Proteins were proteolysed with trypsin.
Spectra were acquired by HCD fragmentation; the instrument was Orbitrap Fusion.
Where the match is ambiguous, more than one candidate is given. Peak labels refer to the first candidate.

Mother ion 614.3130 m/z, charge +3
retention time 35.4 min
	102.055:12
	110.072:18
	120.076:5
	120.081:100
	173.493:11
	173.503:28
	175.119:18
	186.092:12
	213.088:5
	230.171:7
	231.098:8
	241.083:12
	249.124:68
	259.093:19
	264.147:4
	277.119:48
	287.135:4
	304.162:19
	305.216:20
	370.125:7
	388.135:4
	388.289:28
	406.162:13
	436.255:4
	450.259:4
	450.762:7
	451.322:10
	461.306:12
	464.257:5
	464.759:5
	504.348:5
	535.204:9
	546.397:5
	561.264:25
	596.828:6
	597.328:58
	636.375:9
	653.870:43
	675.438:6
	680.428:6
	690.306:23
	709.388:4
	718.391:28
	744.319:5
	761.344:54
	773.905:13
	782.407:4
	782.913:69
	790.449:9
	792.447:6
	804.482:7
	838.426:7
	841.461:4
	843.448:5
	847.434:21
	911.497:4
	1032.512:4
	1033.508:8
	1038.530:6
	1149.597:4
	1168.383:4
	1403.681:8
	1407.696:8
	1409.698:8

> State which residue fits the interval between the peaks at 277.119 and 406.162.
The gap equals 129.043 and corresponds to glutamate (E), which has a residue mass of 129.043.

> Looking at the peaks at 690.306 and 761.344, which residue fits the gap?
Gap 71.038: alanine (A), residue mass 71.037.

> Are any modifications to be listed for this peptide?
Yes, the peptide is modified: a TMTpro tag on K6.

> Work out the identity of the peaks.
175.119 → y1
304.162 → y2
561.264 → y4
690.306 → y5
761.344 → y6
597.328 → y7++
653.870 → y8++
718.391 → y9++
782.913 → y10++
847.434 → y11++
277.119 → b2
406.162 → b3
535.204 → b4
287.135 → y2-NH3
744.319 → y6-NH3
709.388 → y9-H2O++
773.905 → y10-H2O++
838.426 → y11-H2O++
249.124 → a2
231.098 → internal-EE-CO
241.083 → internal-EE-H2O
259.093 → internal-EE
370.125 → internal-EEE-H2O
388.135 → internal-EEE
504.348 → internal-K[TMTpro]A
546.397 → internal-IK[TMTpro]
675.438 → internal-EIK[TMTpro]
804.482 → internal-EEIK[TMTpro]
102.055 → imm(E)
120.081 → imm(F)
305.216 → cleaved tag

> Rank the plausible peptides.
FEEEIK[TMTpro]AEQEER, probability 0.99

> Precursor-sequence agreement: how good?
The calculated value is m/z 614.3131, and the resulting error is -0.2 ppm.